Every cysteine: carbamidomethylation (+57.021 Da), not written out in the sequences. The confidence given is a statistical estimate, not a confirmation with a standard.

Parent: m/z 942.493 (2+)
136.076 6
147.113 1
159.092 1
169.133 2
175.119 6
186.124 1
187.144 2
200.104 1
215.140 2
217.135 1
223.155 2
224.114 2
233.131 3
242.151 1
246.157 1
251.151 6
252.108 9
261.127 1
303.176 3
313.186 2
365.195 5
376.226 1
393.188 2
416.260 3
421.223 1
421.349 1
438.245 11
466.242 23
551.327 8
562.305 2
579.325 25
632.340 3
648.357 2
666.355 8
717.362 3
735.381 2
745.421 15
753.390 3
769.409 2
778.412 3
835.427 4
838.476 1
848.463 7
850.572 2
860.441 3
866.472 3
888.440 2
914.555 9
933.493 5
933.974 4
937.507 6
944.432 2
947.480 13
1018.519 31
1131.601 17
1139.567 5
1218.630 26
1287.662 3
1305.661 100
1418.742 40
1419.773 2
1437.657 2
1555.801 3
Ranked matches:
1) TLNHLSSLASDLSELGAR - 99%
Modified residues: none; Matched intensity: 90%; Backbone bonds with an ion: 15 of 17; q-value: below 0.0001; Source protein: PX domain-containing protein (SMACR_00076, A0A8S8ZIT5); Position in protein: 328-345; Observed mass: 1882.971 Da
Peak assignments:
y1: 175.119
a2: 187.144
b2: 215.140
internal HL-28: 223.155
internal NH-28: 224.114
internal LGA: 242.151
y2: 246.157
internal HL: 251.151
internal NH: 252.108
y3: 303.176
internal LNH: 365.195
y4: 416.260
a4: 438.245
b4: 466.242
a5: 551.327
b5-17: 562.305
b5: 579.325
y6: 632.340
b6-18: 648.357
b6: 666.355
b7-18: 735.381
y7: 745.421
b7: 753.390
y15-18^2: 769.409
y15^2: 778.412
y16^2: 835.427
a8: 838.476
b8-18: 848.463
y8: 860.441
b8: 866.472
p-18^2: 933.493
p-17^2: 933.974
b9: 937.507
y9: 947.480
y10: 1018.519
y11: 1131.601
b11: 1139.567
y12: 1218.630
y13-18: 1287.662
y13: 1305.661
y14: 1418.742
y15: 1555.801

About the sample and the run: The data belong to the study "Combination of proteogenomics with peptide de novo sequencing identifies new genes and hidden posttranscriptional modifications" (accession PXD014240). Sample from Sordaria macrospora. Recorded for this sample: strain: R19027 (wild type); genotype: wild type; genome: PRJNA391581; material: mycelium; time: 7 days; medium: BMM liquid medium; method: trypsin digestion, pH 8. The protease used was trypsin.